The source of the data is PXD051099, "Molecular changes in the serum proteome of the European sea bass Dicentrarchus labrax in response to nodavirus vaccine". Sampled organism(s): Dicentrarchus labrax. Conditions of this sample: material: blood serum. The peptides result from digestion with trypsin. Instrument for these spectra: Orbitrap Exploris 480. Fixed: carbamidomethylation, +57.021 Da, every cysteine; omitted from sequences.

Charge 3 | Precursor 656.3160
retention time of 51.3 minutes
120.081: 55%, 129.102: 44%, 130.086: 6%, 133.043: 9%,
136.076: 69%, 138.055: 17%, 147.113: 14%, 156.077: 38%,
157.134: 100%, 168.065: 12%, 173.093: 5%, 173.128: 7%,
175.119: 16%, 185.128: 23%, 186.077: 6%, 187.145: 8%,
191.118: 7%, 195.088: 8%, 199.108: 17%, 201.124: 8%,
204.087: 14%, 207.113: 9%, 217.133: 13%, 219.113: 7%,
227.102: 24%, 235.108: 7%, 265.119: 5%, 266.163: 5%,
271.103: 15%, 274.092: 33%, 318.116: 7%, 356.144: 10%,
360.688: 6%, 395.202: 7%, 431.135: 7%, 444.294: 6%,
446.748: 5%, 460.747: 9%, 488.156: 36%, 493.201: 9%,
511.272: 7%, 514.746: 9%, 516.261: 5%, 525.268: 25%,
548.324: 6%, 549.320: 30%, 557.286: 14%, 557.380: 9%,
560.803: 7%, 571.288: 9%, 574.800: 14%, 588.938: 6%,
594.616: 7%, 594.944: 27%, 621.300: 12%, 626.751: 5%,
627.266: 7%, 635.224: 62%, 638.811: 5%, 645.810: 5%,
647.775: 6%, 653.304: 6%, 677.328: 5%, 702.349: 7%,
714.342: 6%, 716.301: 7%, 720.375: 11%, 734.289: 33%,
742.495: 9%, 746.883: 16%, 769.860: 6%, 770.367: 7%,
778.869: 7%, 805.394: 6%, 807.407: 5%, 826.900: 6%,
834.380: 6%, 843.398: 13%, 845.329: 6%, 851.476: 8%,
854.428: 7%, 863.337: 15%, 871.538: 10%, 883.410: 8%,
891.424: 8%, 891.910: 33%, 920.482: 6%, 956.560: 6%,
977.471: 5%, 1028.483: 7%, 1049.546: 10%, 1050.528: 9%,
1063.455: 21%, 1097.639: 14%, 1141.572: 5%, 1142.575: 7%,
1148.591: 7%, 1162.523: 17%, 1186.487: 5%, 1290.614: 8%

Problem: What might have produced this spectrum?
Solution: ALPEQ[Deamidated]HKVSLEVFGCDH
How sure: confident, 98%
Alternative assignments: none close

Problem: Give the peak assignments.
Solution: 120.081: imm. F, 133.043: imm. C(cam), 156.077: y1, 157.134: a2, 185.128: b2, 271.103: y2, 318.116: y5^2+, 356.144: internal-PEQ[Deamidated], 395.202: internal-Q[Deamidated]HK, 431.135: y3, 488.156: y4, 594.944: y15^3+, 621.300: internal-PEQ[Deamidated]HK, 635.224: y5, 645.810: y11^2+, 677.328: b6, 714.342: y12^2+, 734.289: y6, 769.860: y13-H2O^2+, 770.367: y13-H2O^2+ 13C, 778.869: y13^2+, 834.380: y14-H2O^2+, 845.329: y7-H2O, 863.337: y7, 891.910: y15^2+, 1063.455: y9, 1162.523: y10, 1290.614: y11